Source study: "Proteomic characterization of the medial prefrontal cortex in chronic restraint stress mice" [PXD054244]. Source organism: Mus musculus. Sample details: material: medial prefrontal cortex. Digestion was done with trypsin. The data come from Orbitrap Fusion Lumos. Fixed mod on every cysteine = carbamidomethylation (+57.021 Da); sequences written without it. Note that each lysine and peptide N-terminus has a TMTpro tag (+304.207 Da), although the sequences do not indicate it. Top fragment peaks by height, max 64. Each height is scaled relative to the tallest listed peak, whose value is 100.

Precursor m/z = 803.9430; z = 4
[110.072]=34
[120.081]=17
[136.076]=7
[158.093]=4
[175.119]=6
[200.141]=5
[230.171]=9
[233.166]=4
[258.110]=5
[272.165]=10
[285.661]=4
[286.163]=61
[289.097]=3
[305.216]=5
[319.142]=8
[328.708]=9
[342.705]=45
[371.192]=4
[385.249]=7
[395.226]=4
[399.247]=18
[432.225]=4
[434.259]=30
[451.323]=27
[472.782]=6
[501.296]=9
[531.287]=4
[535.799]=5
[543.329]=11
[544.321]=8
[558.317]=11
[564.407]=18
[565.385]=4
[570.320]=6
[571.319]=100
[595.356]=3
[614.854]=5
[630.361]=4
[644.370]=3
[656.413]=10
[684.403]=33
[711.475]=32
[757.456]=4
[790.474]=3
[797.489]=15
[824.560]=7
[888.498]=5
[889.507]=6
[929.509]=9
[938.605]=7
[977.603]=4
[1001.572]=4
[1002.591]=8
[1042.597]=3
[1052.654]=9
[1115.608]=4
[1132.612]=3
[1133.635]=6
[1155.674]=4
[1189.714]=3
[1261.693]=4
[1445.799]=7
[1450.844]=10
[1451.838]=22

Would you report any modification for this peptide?
No, there is none to report.

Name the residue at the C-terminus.
Lysine, symbol K.

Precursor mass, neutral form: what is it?
Taking the proton mass 1.00728 off the m/z and then multiplying by 4 gives 3211.743 Da.

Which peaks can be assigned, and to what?
110.072 is imm(H); 120.081 is imm(F); 136.076 is imm(Y); 258.110 is internal QE; 286.163 is b2^2; 305.216 is cleaved tag; 319.142 is internal FGN; 342.705 is b3^2; 371.192 is internal IQE; 399.247 is b4^2; 432.225 is internal IFGN; 434.259 is b1; 451.323 is y1; 472.782 is b5^2; 501.296 is b6^2; 543.329 is a2; 558.317 is b7^2; 564.407 is y2; 571.319 is b2; 595.356 is y7^2; 614.854 is b8^2; 656.413 is a3; 684.403 is b3; 711.475 is y3; 797.489 is b4; 824.560 is y4; 938.605 is y5; 1001.572 is b6; 1052.654 is y6; 1189.714 is y7

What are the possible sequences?
- EHIIFGNIQEIYDFHNNIFLK	confident, 99%

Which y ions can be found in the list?
y1, y2, y3, y4, y5, y6 and y7.